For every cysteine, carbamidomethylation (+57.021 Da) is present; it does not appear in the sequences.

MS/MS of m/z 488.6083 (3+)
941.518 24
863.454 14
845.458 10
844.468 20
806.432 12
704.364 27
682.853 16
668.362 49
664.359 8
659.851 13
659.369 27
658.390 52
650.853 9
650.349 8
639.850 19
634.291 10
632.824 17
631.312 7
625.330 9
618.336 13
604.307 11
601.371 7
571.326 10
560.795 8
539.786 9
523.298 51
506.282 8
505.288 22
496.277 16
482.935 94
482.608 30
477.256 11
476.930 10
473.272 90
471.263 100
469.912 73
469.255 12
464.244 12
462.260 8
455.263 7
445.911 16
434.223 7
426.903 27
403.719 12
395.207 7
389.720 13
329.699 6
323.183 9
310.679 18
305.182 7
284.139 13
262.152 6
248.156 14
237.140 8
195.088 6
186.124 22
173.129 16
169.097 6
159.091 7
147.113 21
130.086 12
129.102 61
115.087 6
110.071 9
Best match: KGHSLPWGKPAGTK
Chance of being right: 0.99
Modifications: none; Neutral mass: 1462.803 Da; Stretches of unproven order: S4-L5, P10-A11, G12-T13
Marked peaks:
147.113 → y1
305.182 → y3
473.272 → y5
237.140 → y5^2
601.371 → y6
658.390 → y7
329.699 → y7^2
844.468 → y8
941.518 → y9
471.263 → y9^2
571.326 → y11^2
639.850 → y12^2
426.903 → y12^3
668.362 → y13^2
445.911 → y13^3
186.124 → b2
323.183 → b3
523.298 → b5
262.152 → b5^2
310.679 → b6^2
806.432 → b7
403.719 → b7^2
863.454 → b8
496.277 → b9^2
129.102 → y1-18
130.086 → y1-17
455.263 → y5-18
462.260 → y9-18^2
659.851 → y13-17^2
169.097 → b2-17
505.288 → b5-18
395.207 → b7-17^2
650.349 → b13-18^2
482.608 → precursor-18^3
482.935 → precursor-17^3
195.088 → int(GH)
284.139 → int(PW)
469.255 → int(PWGK)
110.071 → imm H
159.091 → imm W
650.853 → b13-18^2 iso1

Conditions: Fragmentation used: HCD. The sample consists of synthetic peptides.